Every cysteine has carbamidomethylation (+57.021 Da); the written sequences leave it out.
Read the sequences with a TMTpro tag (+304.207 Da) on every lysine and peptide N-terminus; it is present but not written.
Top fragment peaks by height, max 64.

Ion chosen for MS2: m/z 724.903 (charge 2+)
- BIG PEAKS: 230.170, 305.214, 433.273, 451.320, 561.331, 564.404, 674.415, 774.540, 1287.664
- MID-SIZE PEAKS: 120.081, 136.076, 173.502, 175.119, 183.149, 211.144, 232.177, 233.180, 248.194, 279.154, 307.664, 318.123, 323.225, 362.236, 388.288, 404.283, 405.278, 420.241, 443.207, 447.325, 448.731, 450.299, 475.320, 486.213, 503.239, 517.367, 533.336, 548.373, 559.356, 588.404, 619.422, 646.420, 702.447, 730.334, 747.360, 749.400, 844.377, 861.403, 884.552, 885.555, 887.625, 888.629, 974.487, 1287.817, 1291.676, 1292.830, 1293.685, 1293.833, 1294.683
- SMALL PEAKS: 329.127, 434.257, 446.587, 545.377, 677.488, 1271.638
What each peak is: 120.081 imm(F), 175.119 y1, 305.214 whole tag, 318.123 y2-NH3, 362.236 b1, 447.325 a2, 475.320 b2, 486.213 y4-NH3, 503.239 y4, 588.404 b3, 702.447 b4, 730.334 y6-NH3, 747.360 y6, 844.377 y7-NH3, 861.403 y7, 974.487 y8
Possible identities: {"GIINPFPACR": 0.99}
Chemical formula: C59[13C]7H106N16[15N]2O16S
Explained intensity: 21%
Backbone bonds with an ion: 6 of 9
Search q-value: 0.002
Source protein: Kinesin-like protein KIF21A (Kif21a, D3ZCG2)
Location: 1319-1328
Protein's organism: Rattus norvegicus
Measured neutral mass: 1447.791 Da
Order taken from the database: P5-F6, P7-C9
Further peaks fit a co-eluting peptide: QQIPILK/2 at m/z 724.48, with 451.320 y1, 561.331 b2, 564.404 y2, 674.415 b3, 677.488 y3, 774.540 y4, 884.552 b5, 887.625 y5

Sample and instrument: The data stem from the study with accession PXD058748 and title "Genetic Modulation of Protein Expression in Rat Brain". The material is from Rattus norvegicus. The sample: material: whole brain. The protease used was trypsin. Mass spectrometer: Orbitrap Fusion. Fragmentation method: HCD.